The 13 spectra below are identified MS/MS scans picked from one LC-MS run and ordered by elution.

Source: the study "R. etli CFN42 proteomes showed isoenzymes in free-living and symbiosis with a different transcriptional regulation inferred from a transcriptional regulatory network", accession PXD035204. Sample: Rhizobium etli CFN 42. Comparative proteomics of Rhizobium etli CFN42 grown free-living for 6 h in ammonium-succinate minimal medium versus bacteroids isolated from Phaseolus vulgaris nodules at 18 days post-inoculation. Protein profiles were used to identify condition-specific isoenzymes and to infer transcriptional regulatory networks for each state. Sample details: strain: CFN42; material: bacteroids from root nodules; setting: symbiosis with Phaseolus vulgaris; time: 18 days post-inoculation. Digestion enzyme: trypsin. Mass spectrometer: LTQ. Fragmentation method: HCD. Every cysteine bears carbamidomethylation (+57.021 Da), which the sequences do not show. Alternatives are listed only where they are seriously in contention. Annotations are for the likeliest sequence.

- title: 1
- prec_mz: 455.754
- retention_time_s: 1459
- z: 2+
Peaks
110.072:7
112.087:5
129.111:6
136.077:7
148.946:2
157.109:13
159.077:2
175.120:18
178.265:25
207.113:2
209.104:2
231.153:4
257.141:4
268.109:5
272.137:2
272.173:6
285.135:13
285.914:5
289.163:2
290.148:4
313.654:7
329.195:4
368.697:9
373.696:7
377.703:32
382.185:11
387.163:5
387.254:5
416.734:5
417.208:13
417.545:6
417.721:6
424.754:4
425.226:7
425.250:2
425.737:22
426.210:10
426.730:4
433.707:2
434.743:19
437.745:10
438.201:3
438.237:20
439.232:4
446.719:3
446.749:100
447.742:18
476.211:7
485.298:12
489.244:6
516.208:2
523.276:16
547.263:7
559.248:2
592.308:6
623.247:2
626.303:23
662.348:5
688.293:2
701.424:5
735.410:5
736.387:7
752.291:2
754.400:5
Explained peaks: y1 +R 175.120, y2 +P 272.173, y4 +GR 485.298, y7 +PGD 754.400, y7++ 377.703, b4 426.210, b7 +GRP 736.387, b7++ 368.697, y1-H2O 157.109, prec-H2O++ 446.749, imm. R-NH3 112.087
Assignment: RPGDGRPR
Probability correct: 85%
Competing matches: other 15%
Elemental formula: C36H63N17O11
Intensity explained: 37%
Cleavages seen: 4 of 7
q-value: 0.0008
Order not fixed by the main ion series: P2-D4, G5-R6

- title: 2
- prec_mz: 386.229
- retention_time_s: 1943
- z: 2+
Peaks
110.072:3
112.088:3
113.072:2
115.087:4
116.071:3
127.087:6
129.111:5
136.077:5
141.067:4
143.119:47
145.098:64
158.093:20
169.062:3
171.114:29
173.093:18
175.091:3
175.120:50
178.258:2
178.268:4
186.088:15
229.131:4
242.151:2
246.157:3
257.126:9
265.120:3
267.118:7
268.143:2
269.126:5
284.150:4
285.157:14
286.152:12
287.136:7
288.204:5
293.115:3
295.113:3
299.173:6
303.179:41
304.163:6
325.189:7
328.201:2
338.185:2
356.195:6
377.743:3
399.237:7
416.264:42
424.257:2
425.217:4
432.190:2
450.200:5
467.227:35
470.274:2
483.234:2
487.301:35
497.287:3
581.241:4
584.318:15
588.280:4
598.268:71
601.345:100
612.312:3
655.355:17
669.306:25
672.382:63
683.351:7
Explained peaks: y1 +R 175.120, y2 +A 246.157, y3 +G 303.179, y4 +I 416.264, y5 +A 487.301, y6 +N 601.345, y7 +A 672.382, b2 +VA 171.114, b3 +N 285.157, b4 +A 356.195, y1-NH3 158.093, y2-NH3 229.131, y3-NH3 286.152, y4-NH3 399.237, y5-NH3 470.274, y6-NH3 584.318, y7-NH3 655.355, b4-H2O 338.185, a2 143.119, a4 328.201, internal-AN 186.088, internal-AIG 242.151, internal-ANA 257.126, internal-NAI 299.173, imm. R-NH3 112.088
Assignment: VANAIGAR
Probability correct: 99%
Elemental formula: C32H58N12O10
Intensity explained: 61%
Cleavages seen: 7 of 7
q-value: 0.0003
Order not fixed by the main ion series: none

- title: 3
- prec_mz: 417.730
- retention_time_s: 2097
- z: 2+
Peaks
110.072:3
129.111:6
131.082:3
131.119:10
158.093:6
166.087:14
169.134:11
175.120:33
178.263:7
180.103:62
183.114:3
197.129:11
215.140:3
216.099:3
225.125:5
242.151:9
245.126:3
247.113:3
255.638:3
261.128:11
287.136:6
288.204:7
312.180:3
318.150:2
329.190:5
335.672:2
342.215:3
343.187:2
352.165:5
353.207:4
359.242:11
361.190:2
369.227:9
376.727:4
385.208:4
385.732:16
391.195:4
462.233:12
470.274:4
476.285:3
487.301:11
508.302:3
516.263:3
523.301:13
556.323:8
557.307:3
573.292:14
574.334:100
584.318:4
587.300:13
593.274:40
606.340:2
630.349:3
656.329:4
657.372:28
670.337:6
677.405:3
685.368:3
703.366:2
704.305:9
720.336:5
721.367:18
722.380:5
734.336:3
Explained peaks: y1 +R 175.120, y2 +L 288.204, y3 +A 359.242, y4 +Q 487.301, y5 +S 574.334, y6 +M[Oxidation] 721.367, y6++ 361.190, b2 +LM[Oxidation] 261.128, y1-NH3 158.093, y3-NH3 342.215, y4-NH3 470.274, y5-H2O 556.323, y5-NH3 557.307, y6-CH4SO 657.372, y6-H2O 703.366, y6-CH4SO++ 329.190, b2-CH4SO 197.129, prec-CH4SO++ 385.732, internal-SQA 287.136
Assignment: LM[Oxidation]SQALR
Probability correct: 99%
Elemental formula: C34H63N11O11S
Intensity explained: 46%
Cleavages seen: 6 of 6
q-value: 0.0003
Order not fixed by the main ion series: none

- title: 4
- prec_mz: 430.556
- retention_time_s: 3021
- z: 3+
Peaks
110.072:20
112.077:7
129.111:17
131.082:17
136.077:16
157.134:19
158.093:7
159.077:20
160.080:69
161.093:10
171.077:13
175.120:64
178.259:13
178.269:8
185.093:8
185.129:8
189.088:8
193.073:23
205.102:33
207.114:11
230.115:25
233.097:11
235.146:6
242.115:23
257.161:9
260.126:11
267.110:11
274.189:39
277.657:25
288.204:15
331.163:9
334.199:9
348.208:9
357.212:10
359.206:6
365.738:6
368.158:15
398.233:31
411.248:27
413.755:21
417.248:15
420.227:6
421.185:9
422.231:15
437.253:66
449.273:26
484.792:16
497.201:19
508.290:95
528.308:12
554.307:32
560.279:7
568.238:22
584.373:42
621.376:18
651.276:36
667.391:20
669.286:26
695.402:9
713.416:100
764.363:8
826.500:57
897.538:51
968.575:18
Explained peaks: y1 +R 175.120, y2 +V 274.189, y3 +Y 437.253, y4 +A 508.290, y5 +L 621.376, b3 +TEH 368.158, b4 +E 497.201, b5 +A 568.238, b6 +T 669.286, y1-NH3 158.093, y2-NH3 257.161, y3-NH3 420.227, b6-H2O 651.276, b7-H2O 764.363, internal-ATLA 357.212, imm. H 110.072, imm. Y 136.077
Assignment: TEHEATLAYVR
Probability correct: 99%
Elemental formula: C56H88N16O19
Intensity explained: 33%
Cleavages seen: 8 of 10
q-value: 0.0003
Order not fixed by the main ion series: T1-H3

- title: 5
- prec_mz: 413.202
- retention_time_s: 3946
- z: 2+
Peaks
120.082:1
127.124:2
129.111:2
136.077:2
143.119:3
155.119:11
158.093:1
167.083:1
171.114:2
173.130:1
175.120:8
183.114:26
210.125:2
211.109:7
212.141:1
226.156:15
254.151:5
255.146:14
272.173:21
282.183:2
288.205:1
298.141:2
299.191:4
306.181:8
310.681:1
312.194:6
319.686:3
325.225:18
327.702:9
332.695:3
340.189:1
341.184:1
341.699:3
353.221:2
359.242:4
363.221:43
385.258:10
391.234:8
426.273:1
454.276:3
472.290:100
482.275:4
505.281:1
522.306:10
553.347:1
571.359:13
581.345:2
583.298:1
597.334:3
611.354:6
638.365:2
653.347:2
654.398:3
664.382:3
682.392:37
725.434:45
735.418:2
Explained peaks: y1 +R 175.120, y2 +I 288.205, y3 +A 359.242, y4 +Y 522.306, y5 +M 653.347, y1-NH3 158.093, y4-NH3 505.281, imm. Y 136.077
Assignment: DGMYAIR
Probability correct: 90%
Elemental formula: C35H56N10O11S
Intensity explained: 6%
Cleavages seen: 5 of 6
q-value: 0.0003
Order not fixed by the main ion series: D1-G2

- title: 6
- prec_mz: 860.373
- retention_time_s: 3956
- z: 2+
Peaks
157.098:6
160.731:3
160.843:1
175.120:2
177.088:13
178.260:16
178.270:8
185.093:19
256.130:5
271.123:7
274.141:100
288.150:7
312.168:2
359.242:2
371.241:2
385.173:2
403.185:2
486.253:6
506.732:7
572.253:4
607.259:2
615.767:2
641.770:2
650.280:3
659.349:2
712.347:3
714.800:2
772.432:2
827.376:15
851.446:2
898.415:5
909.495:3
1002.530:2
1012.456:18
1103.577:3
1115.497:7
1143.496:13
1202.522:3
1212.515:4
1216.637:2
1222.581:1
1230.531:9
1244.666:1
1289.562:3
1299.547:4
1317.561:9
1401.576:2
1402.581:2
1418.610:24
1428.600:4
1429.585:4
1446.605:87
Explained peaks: y2 +SA 177.088, y3 +P 274.141, y4 +E 403.185, b2 +MR 288.150, b4 +PT 486.253, b6 +PE 712.347, b7 +D 827.376, b8 +A 898.415, b9 +N 1012.456, b9++ 506.732, b10 +M 1143.496, b10++ 572.253, b11 +S 1230.531, b11++ 615.767, b12 +S 1317.561, b13 +E 1446.605, y3-H2O 256.130, y4-H2O 385.173, b2-NH3 271.123, b11-H2O 1212.515, b11-NH3++ 607.259, b12-H2O 1299.547, b12-H2O++ 650.280, b13-H2O 1428.600, b13-NH3 1429.585, b13-H2O++ 714.800, a10 1115.497, a12 1289.562, a13 1418.610, internal-PS-CO 157.098, internal-PS 185.093
Assignment: MRPTPEDANMSSEPSA
Probability correct: 99%
Elemental formula: C68H110N20O28S2
Intensity explained: 86%
Cleavages seen: 11 of 15
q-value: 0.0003
Order not fixed by the main ion series: M1-R2, P3-T4, P5-E6, S15-A16

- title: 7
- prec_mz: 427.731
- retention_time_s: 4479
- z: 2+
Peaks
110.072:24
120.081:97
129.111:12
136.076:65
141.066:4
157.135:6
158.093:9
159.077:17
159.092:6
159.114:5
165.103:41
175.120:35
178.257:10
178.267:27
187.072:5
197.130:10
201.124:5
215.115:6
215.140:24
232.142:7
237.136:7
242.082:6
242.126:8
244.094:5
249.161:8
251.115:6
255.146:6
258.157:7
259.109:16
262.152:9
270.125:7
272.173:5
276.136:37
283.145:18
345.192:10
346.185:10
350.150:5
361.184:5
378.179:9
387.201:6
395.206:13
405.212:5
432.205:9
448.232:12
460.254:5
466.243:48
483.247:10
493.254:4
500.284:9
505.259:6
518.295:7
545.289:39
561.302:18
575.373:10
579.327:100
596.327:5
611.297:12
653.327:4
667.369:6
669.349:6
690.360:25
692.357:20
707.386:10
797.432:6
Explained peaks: y1 +R 175.120, y2 +G 232.142, y3 +Y 395.206, y4 +A 466.243, y5 +I 579.327, y6 +Q 707.386, b2 +FQ 276.136, b4 +IA 460.254, y1-NH3 158.093, y2-NH3 215.115, y3-NH3 378.179, y4-H2O 448.232, y6-NH3 690.360, b2-NH3 259.109, imm. F 120.081, imm. Y 136.076
Assignment: FQIAYGR
Probability correct: 99%
Elemental formula: C40H59N11O10
Intensity explained: 50%
Cleavages seen: 6 of 6
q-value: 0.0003
Order not fixed by the main ion series: none

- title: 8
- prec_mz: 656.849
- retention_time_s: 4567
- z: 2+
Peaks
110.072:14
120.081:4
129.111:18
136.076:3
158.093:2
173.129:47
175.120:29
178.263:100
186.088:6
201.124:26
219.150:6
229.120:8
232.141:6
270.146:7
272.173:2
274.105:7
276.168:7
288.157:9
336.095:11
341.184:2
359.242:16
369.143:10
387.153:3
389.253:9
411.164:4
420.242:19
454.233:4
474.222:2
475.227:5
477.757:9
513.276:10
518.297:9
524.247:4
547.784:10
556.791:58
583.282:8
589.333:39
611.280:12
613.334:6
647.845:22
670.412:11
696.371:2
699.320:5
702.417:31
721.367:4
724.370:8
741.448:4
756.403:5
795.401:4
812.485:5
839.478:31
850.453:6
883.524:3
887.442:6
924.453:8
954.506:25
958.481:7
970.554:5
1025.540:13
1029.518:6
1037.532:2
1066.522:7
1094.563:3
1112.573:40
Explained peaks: y1 +R 175.120, y2 +T 276.168, y3 +I 389.253, y4 +E 518.297, y5 +A 589.333, y6 +L 702.417, y7 +H 839.478, y7++ 420.242, y8 +D 954.506, y8++ 477.757, y9 +A 1025.540, y9++ 513.276, y10 +S 1112.573, y10++ 556.791, y11++ +L 613.334, b2 +SL 201.124, b3 +S 288.157, b5 +AD 474.222, b6 +H 611.280, b7 +L 724.370, b8 +A 795.401, b9 +E 924.453, b10 +I 1037.532, y1-NH3 158.093, y10-H2O 1094.563, y10-H2O++ 547.784, b3-H2O 270.146, b4-H2O 341.184, a2 173.129, a6 583.282, a7 696.371, prec-H2O++ 647.845, internal-SAD 274.105, internal-SADH 411.164, imm. H 110.072
Assignment: SLSADHLAEITR
Probability correct: 99%
Elemental formula: C55H93N17O20
Intensity explained: 66%
Cleavages seen: 11 of 11
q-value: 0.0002
Order not fixed by the main ion series: none

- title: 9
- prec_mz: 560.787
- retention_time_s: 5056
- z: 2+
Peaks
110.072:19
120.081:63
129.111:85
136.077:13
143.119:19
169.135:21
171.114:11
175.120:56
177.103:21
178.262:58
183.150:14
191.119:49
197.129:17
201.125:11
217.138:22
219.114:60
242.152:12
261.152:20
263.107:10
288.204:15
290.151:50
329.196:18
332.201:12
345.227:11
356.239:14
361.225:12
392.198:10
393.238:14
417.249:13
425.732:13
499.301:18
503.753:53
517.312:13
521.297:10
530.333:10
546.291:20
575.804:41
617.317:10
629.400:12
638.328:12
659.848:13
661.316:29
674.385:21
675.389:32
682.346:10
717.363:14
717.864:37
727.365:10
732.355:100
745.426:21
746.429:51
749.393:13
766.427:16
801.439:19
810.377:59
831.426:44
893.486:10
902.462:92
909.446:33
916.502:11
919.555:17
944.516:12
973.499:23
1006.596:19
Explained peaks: y1 +R 175.120, y3 +IE 417.249, y4 +E 546.291, y5 +D 661.316, y6 +A 732.355, y7 +V 831.426, y8 +A 902.462, y9 +A 973.499, b2 +FA 219.114, b3 +A 290.151, a2 191.119, internal-AAV 242.152, imm. F 120.081
Assignment: FAAVADEIER
Probability correct: 99%
Elemental formula: C49H77N13O17
Intensity explained: 37%
Cleavages seen: 8 of 9
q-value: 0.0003
Order not fixed by the main ion series: I8-E9

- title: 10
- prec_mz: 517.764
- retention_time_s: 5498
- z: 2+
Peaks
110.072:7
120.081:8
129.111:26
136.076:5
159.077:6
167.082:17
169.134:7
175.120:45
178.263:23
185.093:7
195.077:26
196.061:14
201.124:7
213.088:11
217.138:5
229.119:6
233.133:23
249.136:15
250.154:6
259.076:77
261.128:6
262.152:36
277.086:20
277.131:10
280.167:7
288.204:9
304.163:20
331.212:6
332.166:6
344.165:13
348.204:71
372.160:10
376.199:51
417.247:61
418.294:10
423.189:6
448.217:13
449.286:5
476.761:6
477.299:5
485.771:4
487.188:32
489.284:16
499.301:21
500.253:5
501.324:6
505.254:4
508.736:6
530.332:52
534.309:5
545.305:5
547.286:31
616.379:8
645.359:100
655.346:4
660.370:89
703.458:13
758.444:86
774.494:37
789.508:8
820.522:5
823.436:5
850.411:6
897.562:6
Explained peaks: y1 +R 175.120, y2 +E 304.163, y3 +L 417.247, y4 +I 530.332, y5 +D 645.359, y6 +I 758.444, b2 +EM[Oxidation] 277.086, b2-CH4SO 213.088, b2-H2O 259.076, b3-H2O 372.160, b4-H2O 487.188
Assignment: EM[Oxidation]IDILER
Probability correct: 99%
Elemental formula: C43H75N11O16S
Intensity explained: 41%
Cleavages seen: 6 of 7
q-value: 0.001
Order not fixed by the main ion series: E1-M2

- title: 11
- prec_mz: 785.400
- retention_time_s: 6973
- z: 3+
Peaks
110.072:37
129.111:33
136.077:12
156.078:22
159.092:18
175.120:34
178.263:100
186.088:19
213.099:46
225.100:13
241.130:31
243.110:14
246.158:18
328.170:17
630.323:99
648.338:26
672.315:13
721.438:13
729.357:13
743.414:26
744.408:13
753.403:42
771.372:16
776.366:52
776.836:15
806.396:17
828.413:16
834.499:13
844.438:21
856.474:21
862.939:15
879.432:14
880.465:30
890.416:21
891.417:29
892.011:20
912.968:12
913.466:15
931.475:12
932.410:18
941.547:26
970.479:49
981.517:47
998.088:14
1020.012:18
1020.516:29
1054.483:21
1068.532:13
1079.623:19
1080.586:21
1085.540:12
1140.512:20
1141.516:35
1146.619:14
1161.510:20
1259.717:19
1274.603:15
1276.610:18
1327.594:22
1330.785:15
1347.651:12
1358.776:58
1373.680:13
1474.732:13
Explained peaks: y1 +R 175.120, y2 +A 246.158, y6 630.323, y7 +L 743.414, y8 +H 880.465, y9 +T 981.517, y10 +V 1080.586, b8 932.410, b11 +TQL 1274.603, b12 +V 1373.680, b13 +T 1474.732, b14++ +H 806.396, b15++ +L 862.939, b13-NH3++ 729.357, imm. H 110.072
Assignment: MAREDETVTQLVTHLPTGEAR
Probability correct: 90%
Elemental formula: C98H164N30O35S
Intensity explained: 27%
Cleavages seen: 8 of 20
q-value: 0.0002
Order not fixed by the main ion series: M1-V8, T9-L11, P16-E19

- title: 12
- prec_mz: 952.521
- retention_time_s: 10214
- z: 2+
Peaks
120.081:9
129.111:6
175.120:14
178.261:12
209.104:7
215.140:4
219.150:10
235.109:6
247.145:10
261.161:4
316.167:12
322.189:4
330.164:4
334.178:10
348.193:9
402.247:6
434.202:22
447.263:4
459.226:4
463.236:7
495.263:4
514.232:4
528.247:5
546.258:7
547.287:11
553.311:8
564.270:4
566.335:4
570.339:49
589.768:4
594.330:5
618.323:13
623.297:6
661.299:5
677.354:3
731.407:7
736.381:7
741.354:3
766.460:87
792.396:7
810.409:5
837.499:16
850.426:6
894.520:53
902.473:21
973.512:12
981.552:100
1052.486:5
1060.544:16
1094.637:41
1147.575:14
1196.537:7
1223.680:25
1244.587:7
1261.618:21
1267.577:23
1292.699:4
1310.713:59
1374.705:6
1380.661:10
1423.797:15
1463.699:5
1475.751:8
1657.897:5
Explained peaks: y1 +R 175.120, y3 +NI 402.247, y5 +PA 570.339, y7 +PV 766.460, y8 +A 837.499, y9 +G 894.520, y10 +S 981.552, y11 +I 1094.637, y12 +E 1223.680, y13 +S 1310.713, y14 +L 1423.797, y16 +SF 1657.897, b2 +FV 247.145, b3 +S 334.178, b5 +FL 594.330, b7 +SE 810.409, y5-NH3 553.311, y13-H2O 1292.699, b3-H2O 316.167, b4-H2O 463.236, b7-H2O 792.396, a2 219.150, a5 566.335, internal-SF 235.109, internal-FL 261.161, internal-SFL 348.193, internal-VSFL 447.263, imm. F 120.081
Assignment: FVSFLSEISGAPVPANIR
Probability correct: 99%
Elemental formula: C88H138N22O25
Intensity explained: 65%
Cleavages seen: 13 of 17
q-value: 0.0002
Order not fixed by the main ion series: F1-V2, P12-V13, P14-A15, N16-I17
Probably mixed in: HALWDLNSDSGAITLNSSAGNLAIGSDR, 3+, precursor 952.47. Ions: b2 209.104, b3 322.189, y4 434.202, y5 547.287, y6 618.323, b5 623.297, y7 731.407, b6 736.381, b7 850.426, y9 902.473, y10 973.512, b9 1052.486, y11 1060.544, y12 1147.575, b11 1196.537, y13 1261.618, b12 1267.577, y14 1374.705, b13 1380.661, y15 1475.751

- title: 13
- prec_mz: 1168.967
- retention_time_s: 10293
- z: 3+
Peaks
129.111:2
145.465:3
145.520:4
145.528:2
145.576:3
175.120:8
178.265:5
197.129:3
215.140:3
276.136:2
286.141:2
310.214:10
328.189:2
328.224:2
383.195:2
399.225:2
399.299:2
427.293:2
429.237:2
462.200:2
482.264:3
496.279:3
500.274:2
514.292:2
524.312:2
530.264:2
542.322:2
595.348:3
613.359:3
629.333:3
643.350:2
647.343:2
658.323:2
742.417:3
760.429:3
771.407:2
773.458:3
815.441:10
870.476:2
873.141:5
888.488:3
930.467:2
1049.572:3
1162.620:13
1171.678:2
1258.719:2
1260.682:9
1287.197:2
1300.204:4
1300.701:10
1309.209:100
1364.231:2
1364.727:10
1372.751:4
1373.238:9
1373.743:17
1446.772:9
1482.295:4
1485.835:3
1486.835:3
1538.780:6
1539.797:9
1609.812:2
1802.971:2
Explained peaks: y1 +R 175.120, y2++ +D 145.576, y9 815.441, y10 +D 930.467, y21++ 1049.572, y23++ +PE 1162.620, y25++ +PV 1260.682, y26++ +P 1309.209, y27++ +Q 1373.238, y28++ +F 1446.772, y29++ +A 1482.295, y30++ +D 1539.797, b2 +LT 215.140, b3 +L 328.224, b4 +V 427.293, b5 +D 542.322, b6 +A 613.359, b7 +F 760.429, b8 +Q 888.488, y26-H2O++ 1300.204, y26-NH3++ 1300.701, y27-H2O++ 1364.231, y27-NH3++ 1364.727, b2-H2O 197.129, b3-H2O 310.214, b5-H2O 524.312, b6-H2O 595.348, b7-H2O 742.417, b8-H2O 870.476, a4 399.299, internal-FQ 276.136, internal-VDA 286.141, internal-LVD 328.189, internal-LVDA 399.225, internal-TLVD 429.237, internal-DAFQ 462.200, y27++ isotope 1373.743
Assignment: LTLVDAFQPPVPETLRPVATTQTVDLAAAGAADR
Probability correct: 90%
Elemental formula: C155H254N42O50
Intensity explained: 78%
Cleavages seen: 14 of 33
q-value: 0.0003
Order not fixed by the main ion series: L1-T2, P10-V11, P12-E13, T14-V24, L26-A32